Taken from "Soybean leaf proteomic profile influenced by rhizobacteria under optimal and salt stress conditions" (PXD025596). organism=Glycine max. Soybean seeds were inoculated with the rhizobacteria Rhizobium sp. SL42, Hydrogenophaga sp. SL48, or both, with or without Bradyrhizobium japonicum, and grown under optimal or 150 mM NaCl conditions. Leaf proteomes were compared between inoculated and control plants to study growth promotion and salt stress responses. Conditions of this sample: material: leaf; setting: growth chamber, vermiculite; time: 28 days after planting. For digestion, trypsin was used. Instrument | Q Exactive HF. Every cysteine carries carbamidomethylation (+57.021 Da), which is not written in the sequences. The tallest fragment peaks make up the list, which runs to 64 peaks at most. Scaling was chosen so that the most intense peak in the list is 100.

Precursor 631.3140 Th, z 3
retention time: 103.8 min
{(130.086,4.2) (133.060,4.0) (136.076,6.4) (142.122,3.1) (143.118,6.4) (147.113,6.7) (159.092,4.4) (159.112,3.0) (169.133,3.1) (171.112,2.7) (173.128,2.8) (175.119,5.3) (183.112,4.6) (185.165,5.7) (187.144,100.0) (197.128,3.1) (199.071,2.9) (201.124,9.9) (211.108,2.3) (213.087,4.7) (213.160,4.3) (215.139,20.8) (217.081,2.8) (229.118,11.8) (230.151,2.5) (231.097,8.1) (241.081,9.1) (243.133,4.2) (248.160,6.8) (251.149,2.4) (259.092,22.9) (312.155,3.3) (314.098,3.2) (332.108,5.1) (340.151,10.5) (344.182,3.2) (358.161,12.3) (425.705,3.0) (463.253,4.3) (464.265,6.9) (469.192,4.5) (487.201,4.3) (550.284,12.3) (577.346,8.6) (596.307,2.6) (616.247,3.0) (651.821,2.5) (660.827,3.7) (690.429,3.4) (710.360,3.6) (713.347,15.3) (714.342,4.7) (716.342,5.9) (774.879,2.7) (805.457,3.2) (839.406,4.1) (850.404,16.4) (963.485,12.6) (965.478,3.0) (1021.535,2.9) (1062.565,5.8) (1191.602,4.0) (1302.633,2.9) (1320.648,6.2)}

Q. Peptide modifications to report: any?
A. Nope.

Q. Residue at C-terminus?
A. Lysine, K.

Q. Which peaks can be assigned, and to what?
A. 130.086 = y1-NH3 | 136.076 = immonium Y | 147.113 = y1 | 185.165 = int. VL-CO | 187.144 = a2 | 197.128 = b2-H2O | 201.124 = int. EV-CO | 211.108 = int. EV-H2O | 213.160 = int. VL | 215.139 = b2 | 229.118 = int. EV | 230.151 = y2-H2O | 231.097 = int. EE-CO | 241.081 = int. EE-H2O | 243.133 = int. LE | 248.160 = y2 | 251.149 = int. LH | 259.092 = int. EE | 340.151 = int. EEV-H2O | 344.182 = b3 | 358.161 = int. EEV | 425.705 = y7 2+ | 463.253 = y4 | 487.201 = int. EEVE | 550.284 = y5 | 596.307 = y10 2+ | 651.821 = y11-H2O 2+ | 660.827 = y11 2+ | 710.360 = y12 2+ | 713.347 = y6 | 774.879 = y13 2+ | 839.406 = y14 2+ | 850.404 = y7 | 963.485 = y8 | 1062.565 = y9 | 1191.602 = y10 | 1302.633 = y11-H2O | 1320.648 = y11

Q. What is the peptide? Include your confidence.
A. TLEEVEEVLHYSSQTK
Certainty: 99%
Runners-up: none found

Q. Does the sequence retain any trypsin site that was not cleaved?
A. It has none.

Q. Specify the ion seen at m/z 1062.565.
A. The m/z 1062.565 peak is y9, meaning the last 9 residues (VLHYSSQTK), charge 1+.

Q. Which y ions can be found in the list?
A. y1, y2, y4, y5, y6, y7, y8, y9, y10, y11, y12, y13 and y14.

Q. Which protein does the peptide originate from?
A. nicotinate-nucleotide diphosphorylase (carboxylating) (LOC100776131, I1JHN9), residues 269 to 284; number of other genes with the same peptide: 3.